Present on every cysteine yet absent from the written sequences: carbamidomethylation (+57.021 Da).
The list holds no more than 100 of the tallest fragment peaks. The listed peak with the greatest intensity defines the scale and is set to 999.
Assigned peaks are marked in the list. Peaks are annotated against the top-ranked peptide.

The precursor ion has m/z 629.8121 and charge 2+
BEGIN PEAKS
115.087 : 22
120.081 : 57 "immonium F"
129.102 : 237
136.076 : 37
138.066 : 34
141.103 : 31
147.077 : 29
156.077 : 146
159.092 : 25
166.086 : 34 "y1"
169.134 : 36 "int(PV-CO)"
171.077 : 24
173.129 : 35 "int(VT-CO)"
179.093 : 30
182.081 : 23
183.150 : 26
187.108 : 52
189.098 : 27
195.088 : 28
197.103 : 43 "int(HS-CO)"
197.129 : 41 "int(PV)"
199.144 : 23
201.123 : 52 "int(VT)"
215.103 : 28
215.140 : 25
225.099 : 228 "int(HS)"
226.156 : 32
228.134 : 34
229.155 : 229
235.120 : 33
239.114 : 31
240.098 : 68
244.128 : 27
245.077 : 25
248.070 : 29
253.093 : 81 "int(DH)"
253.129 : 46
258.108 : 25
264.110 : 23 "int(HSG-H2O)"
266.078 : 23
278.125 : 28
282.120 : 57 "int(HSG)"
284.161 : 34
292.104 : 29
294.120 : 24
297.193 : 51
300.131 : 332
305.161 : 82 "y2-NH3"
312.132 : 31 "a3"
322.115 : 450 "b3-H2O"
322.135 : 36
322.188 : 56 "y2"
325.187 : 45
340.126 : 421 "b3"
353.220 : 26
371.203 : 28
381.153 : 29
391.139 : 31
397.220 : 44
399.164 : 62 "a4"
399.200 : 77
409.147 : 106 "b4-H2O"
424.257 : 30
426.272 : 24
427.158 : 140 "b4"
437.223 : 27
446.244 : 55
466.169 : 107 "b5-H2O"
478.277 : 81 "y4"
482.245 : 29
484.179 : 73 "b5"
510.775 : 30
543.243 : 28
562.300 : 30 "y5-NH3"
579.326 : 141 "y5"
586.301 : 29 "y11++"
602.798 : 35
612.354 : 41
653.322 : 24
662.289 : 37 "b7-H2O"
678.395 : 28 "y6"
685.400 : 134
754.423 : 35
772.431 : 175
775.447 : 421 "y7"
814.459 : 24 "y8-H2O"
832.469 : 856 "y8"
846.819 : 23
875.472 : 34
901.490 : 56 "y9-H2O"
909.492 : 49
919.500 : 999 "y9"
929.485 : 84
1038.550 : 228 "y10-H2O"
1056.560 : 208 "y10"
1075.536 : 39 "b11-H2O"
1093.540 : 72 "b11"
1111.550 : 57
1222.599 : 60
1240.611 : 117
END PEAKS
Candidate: SDHSGPVTGVRF
ID confidence: high, 99%
PTMs: none | Chemical formula: C54H83N17O18 | Precursor error: -0.4 ppm | Explained intensity: 62% | Bonds covered: 10 of 11 | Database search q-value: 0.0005 | Species: Caenorhabditis elegans | Measured neutral mass: 1257.610 Da | Stretches of unproven order: G9-V10

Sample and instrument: The sample under study is from Caenorhabditis elegans. Experimental condition: strain: syp-4::ha(ie29); gfp::cosa-1(meIs8); genotype: HA-tagged SYP-4, GFP-tagged COSA-1; material: meiotic nuclei from germline; time: young adult (48 hours after L1); medium: peptone-enriched nematode growth medium with E. coli OP50; treatment: bait: anti-HA antibody (SYP-4::HA); extract: anti-HA immunoprecipitation, in-gel digestion. Peptides were produced with chymotrypsin as the protease.